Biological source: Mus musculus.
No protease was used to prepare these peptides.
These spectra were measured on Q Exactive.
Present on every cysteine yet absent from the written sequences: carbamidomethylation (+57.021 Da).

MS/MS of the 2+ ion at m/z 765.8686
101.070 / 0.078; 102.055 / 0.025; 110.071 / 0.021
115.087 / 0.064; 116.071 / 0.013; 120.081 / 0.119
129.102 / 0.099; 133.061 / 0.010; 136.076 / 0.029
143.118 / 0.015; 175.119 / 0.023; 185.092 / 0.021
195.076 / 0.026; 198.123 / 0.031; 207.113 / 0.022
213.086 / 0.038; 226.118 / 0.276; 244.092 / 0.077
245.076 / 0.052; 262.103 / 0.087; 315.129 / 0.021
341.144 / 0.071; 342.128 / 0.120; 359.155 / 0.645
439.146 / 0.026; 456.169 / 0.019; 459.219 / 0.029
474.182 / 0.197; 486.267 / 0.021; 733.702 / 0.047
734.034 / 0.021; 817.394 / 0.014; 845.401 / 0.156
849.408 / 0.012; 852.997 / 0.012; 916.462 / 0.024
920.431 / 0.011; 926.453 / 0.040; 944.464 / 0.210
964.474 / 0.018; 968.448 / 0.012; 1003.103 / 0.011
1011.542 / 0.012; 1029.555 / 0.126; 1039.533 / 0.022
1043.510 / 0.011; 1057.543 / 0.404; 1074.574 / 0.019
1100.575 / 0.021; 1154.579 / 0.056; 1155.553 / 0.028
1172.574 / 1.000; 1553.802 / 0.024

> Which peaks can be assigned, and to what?
101.070 imm. Q
102.055 a1
185.092 int. DP-CO
198.123 int. PQ-CO
213.086 int. DP
226.118 int. PQ
244.092 y2-H2O
245.076 y2-NH3
262.103 y2
341.144 y3-H2O
342.128 y3-NH3
359.155 y3
456.169 y4-H2O
474.182 y4
486.267 b4
845.401 b7
926.453 b8-H2O
944.464 b8
1029.555 a9
1039.533 b9-H2O
1057.543 b9
1155.553 b10-NH3
1172.574 b10

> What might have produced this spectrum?
ESIRETEVIDPQD
Match confidence: 99%

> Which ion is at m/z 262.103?
m/z: 262.103 | Ion: y2 | Description: the last 2 residues (QD), charge 1+